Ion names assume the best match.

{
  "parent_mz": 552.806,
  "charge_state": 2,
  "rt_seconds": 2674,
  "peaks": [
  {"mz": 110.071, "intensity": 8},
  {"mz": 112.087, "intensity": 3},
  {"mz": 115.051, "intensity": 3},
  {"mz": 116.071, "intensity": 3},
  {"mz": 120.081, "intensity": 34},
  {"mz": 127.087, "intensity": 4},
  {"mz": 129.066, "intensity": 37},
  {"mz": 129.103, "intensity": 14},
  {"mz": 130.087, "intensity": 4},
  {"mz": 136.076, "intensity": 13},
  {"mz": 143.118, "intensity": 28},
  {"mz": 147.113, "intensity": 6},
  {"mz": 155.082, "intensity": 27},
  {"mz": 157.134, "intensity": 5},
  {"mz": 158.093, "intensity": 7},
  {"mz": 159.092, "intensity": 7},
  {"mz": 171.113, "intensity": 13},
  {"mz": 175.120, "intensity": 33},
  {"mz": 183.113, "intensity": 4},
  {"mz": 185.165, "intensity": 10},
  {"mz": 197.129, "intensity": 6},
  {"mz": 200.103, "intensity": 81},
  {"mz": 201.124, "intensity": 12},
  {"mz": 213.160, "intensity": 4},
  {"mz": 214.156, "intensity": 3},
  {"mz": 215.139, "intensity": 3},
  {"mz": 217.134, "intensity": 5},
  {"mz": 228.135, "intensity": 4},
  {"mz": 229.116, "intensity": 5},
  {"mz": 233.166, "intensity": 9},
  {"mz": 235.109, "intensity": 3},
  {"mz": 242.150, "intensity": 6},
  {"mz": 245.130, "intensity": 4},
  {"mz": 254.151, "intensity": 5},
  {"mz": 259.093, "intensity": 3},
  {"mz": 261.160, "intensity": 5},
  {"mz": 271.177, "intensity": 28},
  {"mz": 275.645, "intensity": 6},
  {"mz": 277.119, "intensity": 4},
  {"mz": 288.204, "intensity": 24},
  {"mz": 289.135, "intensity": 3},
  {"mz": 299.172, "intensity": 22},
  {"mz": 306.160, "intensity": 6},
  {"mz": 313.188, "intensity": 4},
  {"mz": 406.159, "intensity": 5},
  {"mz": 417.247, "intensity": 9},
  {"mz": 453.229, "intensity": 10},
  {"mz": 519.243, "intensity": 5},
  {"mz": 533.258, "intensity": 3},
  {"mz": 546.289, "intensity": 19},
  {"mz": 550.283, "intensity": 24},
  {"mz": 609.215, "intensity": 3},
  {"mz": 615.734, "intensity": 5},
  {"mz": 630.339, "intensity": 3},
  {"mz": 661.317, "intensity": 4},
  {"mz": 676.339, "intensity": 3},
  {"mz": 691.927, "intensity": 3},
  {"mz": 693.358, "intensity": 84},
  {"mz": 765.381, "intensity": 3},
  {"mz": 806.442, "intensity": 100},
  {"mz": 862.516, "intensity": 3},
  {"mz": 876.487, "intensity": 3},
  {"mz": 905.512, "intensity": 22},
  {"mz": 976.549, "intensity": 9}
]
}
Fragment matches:
175.120,y1 +R
288.204,y2 +I
417.247,y3 +E
546.289,y4 +E
693.358,y5 +F
806.442,y6 +I
905.512,y7 +V
976.549,y8 +A
129.066,b2 +GA
200.103,b3 +A
299.172,b4 +V
158.093,y1-NH3
271.177,y2-NH3
143.118,internal-AV-CO
171.113,internal-AV
185.165,internal-VI-CO
213.160,internal-VI
233.166,internal-IF-CO
242.150,internal-AAV
259.093,internal-EE
261.160,internal-IF
277.119,internal-FE
406.159,internal-FEE
519.243,internal-IFEE
112.087,immonium R-NH3
120.081,immonium F
Candidate peptides:
- GAAVIFEEIR 99%
PTMs: none; Molecular formula: C50H81N13O15; Matched intensity: 72%; Bonds covered: 8 of 9; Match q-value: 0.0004; Neutral mass: 1103.597 Da; Order not fixed by the main ion series: G1-A2

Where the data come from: The protein sample was treated with trypsin for digestion. Peptide fragmentation: HCD.